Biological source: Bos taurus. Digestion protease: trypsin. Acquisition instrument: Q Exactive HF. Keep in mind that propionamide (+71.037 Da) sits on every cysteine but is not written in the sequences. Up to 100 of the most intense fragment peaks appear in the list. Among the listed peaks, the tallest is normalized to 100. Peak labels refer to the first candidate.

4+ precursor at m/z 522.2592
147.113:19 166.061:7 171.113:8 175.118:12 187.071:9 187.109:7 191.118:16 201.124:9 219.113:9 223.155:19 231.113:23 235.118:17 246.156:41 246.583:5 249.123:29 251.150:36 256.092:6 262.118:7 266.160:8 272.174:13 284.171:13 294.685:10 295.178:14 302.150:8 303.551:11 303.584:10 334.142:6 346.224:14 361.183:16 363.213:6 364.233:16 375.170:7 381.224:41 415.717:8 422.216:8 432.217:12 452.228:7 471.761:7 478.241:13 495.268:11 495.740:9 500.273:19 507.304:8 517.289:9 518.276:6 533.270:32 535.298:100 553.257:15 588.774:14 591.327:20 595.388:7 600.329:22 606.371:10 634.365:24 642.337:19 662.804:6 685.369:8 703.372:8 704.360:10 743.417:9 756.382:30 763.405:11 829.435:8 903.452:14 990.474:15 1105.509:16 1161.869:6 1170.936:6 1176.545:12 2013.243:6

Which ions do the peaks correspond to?
  535.298 b5
  381.224 y3
  251.150 b2
  756.382 y6
  634.365 b6
  642.337 y5
  147.113 y1
  223.155 a2
  235.118 internal-PH
  191.118 y3++
  364.233 b3
  1105.509 y9
  990.474 y8
  553.257 y9++
  346.224 b3-H2O
  903.452 y7
  588.774 y10++
  284.171 y2
  478.241 y4-NH3
  1176.545 y10
  763.405 b7
  495.268 y4
  606.371 a6
  517.289 b5-H2O
  219.113 internal-FA
  495.740 y8++
  187.071 internal-AD
  507.304 a5
  266.160 y2-H2O
  262.118 internal-FN
  452.228 y7++
  518.276 b5-NH3
  363.213 y3-H2O
  334.142 internal-FAD

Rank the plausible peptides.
{"HLLNGVEFADSFNFNPHK": 0.99}
Another precursor seems to contribute: ILHVDNHIGISIAGLTADAR [z=4] - y1 175.118, y2 246.156, y3 361.183, y4 432.217, y5 533.270, y7 703.372, b7 829.435